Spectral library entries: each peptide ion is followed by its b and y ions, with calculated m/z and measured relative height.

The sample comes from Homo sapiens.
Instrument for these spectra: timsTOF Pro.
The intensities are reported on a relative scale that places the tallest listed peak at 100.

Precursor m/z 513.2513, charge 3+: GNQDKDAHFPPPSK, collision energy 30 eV
331.198 93 y3
428.250 100 y4
525.303 90 y5
658.279 76 b6
672.372 98 y6
866.375 70 b8

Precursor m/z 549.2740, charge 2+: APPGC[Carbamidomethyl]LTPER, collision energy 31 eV
401.214 25 y3
502.262 52 y4
615.346 51 y5
775.377 34 y6
832.398 64 y7
929.451 100 y8

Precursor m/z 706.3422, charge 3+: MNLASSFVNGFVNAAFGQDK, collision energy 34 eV
246.091 76 b2
430.212 100 b4
577.285 59 y11++
594.288 66 y5
665.325 92 y6
736.362 75 y7
751.344 21 b7
850.405 95 y8
850.413 76 b8
949.474 76 y9
964.456 58 b9
1021.477 88 b10
1096.542 19 y10
1267.607 42 y12

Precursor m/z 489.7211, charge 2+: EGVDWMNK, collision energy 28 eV
261.156 100 y2
392.196 96 y3
578.276 40 y4
693.302 55 y5
792.371 56 y6
849.392 67 y7

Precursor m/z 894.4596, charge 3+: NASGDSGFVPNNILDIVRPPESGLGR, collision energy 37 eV
330.141 41 b4
484.767 46 y9++
489.278 65 y5
532.200 59 b6
589.221 40 b7
704.899 66 y13++
736.290 38 b8
812.426 36 y8
835.358 34 b9
924.010 100 y17++
932.411 60 b10
973.545 51 y18++
1075.589 91 y20++
1119.105 40 y21++
1176.619 25 y22++
1180.680 41 y11
1248.646 73 y24++
1408.791 35 y13

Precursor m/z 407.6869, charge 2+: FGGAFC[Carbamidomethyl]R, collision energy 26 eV
262.119 19 b3
333.156 25 b4
482.218 44 y3
553.255 25 y4
610.277 31 y5
667.298 100 y6

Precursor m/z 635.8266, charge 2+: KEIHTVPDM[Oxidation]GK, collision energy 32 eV
351.170 79 y3
508.288 100 b4
563.249 99 y5
609.336 68 b5
662.318 59 y6
708.404 81 b6
763.365 85 y7
900.424 41 y8
1142.551 56 y10

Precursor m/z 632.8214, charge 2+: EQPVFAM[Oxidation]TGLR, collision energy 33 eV
593.308 100 y5
664.345 85 y6
811.413 80 y7
910.482 48 y8
920.418 59 b8
1007.534 49 y9

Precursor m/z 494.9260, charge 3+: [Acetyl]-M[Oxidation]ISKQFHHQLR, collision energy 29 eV
277.164 100 y4++
397.199 87 b6++
419.228 80 y6++
483.257 98 y7++
534.258 59 b8++
646.323 58 b5
690.379 36 y5
793.391 89 b6